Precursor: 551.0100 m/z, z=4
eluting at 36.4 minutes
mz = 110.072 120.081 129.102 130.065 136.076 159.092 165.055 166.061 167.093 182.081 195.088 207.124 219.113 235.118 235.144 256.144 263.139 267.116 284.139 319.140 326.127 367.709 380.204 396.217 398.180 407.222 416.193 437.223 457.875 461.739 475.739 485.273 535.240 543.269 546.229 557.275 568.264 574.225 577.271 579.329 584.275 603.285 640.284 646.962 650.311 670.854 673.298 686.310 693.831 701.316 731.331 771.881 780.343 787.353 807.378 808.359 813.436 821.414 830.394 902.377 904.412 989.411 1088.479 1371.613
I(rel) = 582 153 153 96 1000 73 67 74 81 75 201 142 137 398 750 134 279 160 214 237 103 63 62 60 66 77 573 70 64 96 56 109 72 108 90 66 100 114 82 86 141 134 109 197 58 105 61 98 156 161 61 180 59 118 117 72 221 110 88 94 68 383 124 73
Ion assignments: 182.081 -> y1 +Y, 319.140 -> y2 +H, 416.193 -> y3 +P, 640.284 -> y5 +SH, 787.353 -> y6 +F, 902.377 -> y7 +D, 989.411 -> y8 +S, 1088.479 -> y9 +V, 1371.613 -> y11 +PW, 686.310 -> y11^2+, 457.875 -> y11^3+, 807.378 -> y14^2+ +GGK, 584.275 -> y15^3+ +H, 904.412 -> y16^2+ +G, 603.285 -> y16^3+, 646.962 -> y17^3+ +M, 701.316 -> y18^3+ +Y, 263.139 -> b2 +VY, 830.394 -> b8, 398.180 -> y3-H2O, 535.240 -> y4-H2O, 235.144 -> a2, 167.093 -> GH-CO internal, 195.088 -> GH internal, 207.124 -> HP-CO internal, 235.118 -> HP internal, 256.144 -> PW-CO internal, 284.139 -> PW internal, 326.127 -> MGH internal, 380.204 -> HGGK internal, 110.072 -> imm. H, 120.081 -> imm. F, 136.076 -> imm. Y, 159.092 -> imm. W
Top hit: VYMGHGGKPWVSDFSHPHY, strong, 90%
Chemical formula: C103H137N27O26S | Theoretical neutral mass: 2199.9949 Da | Precursor error: +7.3 ppm | Intensity explained: 71% | Bond coverage: 14 of 18 | Species: Homo sapiens | Precursor neutral mass: 2200.011 Da | Order not fixed by the main ion series: G6-K8, P9-W10, S15-H16

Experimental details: The material is from Homo sapiens. How were the ions fragmented? By HCD.